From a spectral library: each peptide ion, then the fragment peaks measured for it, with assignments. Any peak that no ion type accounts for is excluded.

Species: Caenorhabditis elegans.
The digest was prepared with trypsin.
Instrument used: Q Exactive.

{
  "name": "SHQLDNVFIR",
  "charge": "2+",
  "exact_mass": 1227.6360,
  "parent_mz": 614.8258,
  "MZ": [86.097,110.072,175.119,225.098,242.150,353.157,571.310,606.311,648.378,763.409,876.491,987.523,1004.553],
  "I": [27,28,39,100,8,20,17,9,16,15,31,13,41],
  "ann": ["immonium L/I","immonium H","y1","b2","QL internal","b3","y9^2","parent-NH3^2","y5","y6","y7","y8-NH3","y8"]
}
Confidence in the match: 0.98